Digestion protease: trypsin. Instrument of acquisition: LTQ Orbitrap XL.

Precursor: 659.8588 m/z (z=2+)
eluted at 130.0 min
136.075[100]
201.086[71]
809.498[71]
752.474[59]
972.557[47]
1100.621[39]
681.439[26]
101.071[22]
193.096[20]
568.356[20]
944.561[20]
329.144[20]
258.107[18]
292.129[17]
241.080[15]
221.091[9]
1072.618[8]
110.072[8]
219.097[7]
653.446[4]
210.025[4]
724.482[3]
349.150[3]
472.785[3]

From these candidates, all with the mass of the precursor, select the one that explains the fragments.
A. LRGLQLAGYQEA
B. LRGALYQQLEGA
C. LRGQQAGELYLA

Answer: A, LRGLQLAGYQEA. b and y ions matched: 7 for A, 0 for B and 0 for C.

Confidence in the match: 0.99
Fragment ions: Q immonium (101.071); Y immonium (136.075); GY-CO internal (193.096); y2-H2O (201.086); y2 (219.097); GY internal (221.091); QE internal (258.107); YQ internal (292.129); y3-H2O (329.144); GYQ internal (349.150); b5 (568.356); a6 (653.446); b6 (681.439); a7 (724.482); b7 (752.474); b8 (809.498); a9 (944.561); b9 (972.557); a10 (1072.618); b10 (1100.621)